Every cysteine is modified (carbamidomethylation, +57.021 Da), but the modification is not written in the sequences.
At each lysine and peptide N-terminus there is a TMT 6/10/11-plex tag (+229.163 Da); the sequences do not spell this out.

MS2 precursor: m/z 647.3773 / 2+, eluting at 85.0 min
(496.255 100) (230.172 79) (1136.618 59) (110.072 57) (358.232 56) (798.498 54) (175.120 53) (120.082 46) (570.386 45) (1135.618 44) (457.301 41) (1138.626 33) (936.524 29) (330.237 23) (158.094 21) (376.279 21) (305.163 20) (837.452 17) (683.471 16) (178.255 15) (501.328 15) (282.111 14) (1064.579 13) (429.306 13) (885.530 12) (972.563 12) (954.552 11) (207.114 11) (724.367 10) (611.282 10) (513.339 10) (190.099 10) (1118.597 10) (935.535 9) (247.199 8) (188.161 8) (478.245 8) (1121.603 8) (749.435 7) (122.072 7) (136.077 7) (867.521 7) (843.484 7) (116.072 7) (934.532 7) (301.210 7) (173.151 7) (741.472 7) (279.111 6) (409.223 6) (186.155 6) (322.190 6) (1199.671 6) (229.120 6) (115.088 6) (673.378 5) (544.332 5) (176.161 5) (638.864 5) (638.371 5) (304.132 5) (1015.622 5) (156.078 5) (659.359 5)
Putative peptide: QVLLDSSFR
Match probability: 99%
PTMs: only the fixed ones; Protein: Oligoendopeptidase, M3 family (Dhaf_2943, B8FYP3); Protein positions: 93-101; Specificity: one end was not made by the enzyme; Order taken from the database: none
Explained peaks:
m/z 120.082: imm F
m/z 158.094: y1-NH3+
m/z 175.120: y1+
m/z 229.120: internal LD
m/z 230.172: intact tag
m/z 305.163: y2-NH3+
m/z 322.190: y2+
m/z 330.237: a1+
m/z 358.232: b1+
m/z 409.223: y3+
m/z 429.306: a2+
m/z 457.301: b2+
m/z 478.245: y4-H2O+
m/z 496.255: y4+
m/z 570.386: b3+
m/z 611.282: y5+
m/z 638.371: precursor-H2O++
m/z 638.864: precursor-NH3++
m/z 683.471: b4+
m/z 724.367: y6+
m/z 798.498: b5+
m/z 837.452: y7+
m/z 867.521: b6-H2O+
m/z 885.530: b6+
m/z 936.524: y8+
m/z 954.552: b7-H2O+
m/z 972.563: b7+

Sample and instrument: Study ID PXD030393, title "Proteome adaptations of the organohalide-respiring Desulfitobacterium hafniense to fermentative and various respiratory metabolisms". The sample derives from Desulfitobacterium hafniense DCB-2. Sample conditions: strain: DCB-2; material: cells; extract: OFF-Gel peptide fraction; fraction: 05. The proteins were cleaved with trypsin. Spectra from Orbitrap Fusion Lumos, fragmentation method HCD.